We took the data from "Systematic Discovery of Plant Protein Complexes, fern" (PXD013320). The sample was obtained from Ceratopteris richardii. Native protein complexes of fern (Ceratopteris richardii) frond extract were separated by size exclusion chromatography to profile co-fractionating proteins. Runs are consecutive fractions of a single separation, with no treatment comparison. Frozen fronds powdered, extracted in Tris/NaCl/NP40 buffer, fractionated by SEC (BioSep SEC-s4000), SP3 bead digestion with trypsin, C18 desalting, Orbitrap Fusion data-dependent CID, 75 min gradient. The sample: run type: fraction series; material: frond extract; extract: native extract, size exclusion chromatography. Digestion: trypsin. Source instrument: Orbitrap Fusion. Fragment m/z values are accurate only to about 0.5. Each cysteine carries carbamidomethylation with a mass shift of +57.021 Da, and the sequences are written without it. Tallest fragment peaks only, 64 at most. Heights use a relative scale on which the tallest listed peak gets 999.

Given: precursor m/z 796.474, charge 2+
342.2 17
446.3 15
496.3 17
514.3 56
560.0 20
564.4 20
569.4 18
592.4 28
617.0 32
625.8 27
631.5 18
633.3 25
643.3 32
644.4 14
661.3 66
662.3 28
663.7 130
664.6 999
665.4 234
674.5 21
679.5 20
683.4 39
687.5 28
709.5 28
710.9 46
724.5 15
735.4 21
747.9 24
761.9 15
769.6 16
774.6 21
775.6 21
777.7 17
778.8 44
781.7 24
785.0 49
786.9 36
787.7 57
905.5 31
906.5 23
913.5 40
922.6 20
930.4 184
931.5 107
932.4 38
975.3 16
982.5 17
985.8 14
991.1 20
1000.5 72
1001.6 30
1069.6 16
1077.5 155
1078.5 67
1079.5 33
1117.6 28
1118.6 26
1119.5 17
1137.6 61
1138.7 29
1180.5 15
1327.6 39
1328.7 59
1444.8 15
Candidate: LLDIHSLILQEGIK
Match probability: 90%
Other possibilities: n/a
Mods: none
Monoisotopic mass: 1590.9345 Da
Explained intensity: 12%
Bond coverage: 5 of 13
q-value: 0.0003
Matched peaks: 564.4 (a5), 592.4 (b5), 661.3 (b6-H2O), 662.3 (b6-H2O 13C), 683.4 (y12 2+), 687.5 (y6), 774.6 (b7-H2O), 905.5 (b8), 906.5 (b8 13C), 913.5 (y8), 1137.6 (y10), 1138.7 (y10 13C)